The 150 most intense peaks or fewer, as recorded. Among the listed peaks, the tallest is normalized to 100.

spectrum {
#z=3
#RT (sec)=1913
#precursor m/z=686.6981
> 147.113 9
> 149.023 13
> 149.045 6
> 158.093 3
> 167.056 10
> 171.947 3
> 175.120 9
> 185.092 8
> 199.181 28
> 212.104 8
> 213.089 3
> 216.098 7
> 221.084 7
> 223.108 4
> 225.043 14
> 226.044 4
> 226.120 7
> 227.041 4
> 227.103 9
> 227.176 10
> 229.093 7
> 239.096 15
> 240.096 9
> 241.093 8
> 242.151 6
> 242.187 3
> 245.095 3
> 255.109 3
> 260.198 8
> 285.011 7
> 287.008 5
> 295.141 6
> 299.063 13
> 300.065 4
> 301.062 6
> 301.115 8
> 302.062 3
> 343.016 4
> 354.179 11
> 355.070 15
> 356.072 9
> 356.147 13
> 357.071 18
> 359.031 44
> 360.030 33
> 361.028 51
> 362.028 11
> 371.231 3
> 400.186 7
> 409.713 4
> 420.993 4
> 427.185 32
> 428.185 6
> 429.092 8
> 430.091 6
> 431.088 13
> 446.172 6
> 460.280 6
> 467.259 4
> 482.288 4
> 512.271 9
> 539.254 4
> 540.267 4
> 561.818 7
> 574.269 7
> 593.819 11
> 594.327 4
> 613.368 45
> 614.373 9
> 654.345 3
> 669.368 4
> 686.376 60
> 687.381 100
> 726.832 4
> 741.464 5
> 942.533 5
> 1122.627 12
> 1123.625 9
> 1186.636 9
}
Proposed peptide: LLQTTNNSPM(ox)NSKPQQIK - fairly high
PTMs: oxidation on M10; Theoretical neutral mass: 2057.0575 Da; Precursor error: +7.2 ppm; Protein match: GTP-binding protein 1 (GTPBP1, O00178); Measured neutral mass: 2057.072 Da
Peak annotations: 147.113 -> y1, 199.181 -> a2, 227.176 -> b2, 242.187 -> y2-H2O, 260.198 -> y2, 354.179 -> internal PQQ, 371.231 -> y6²⁺, 446.172 -> internal NSPM(ox), 467.259 -> internal PQQI, 561.818 -> y10-CH4SO²⁺, 574.269 -> internal PM(ox)NSK, 593.819 -> y10²⁺, 613.368 -> y5, 614.373 -> y5 isotope, 654.345 -> b6-NH3, 741.464 -> y6, 942.533 -> y8, 1122.627 -> y10-CH4SO, 1123.625 -> y10-CH4SO isotope, 1186.636 -> y10

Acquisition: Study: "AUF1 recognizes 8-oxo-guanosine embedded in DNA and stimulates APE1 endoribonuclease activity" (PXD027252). The sample material stems from Homo sapiens. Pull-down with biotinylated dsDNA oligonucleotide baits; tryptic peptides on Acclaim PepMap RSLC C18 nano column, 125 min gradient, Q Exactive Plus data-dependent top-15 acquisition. Digest: trypsin. Fragmented using HCD.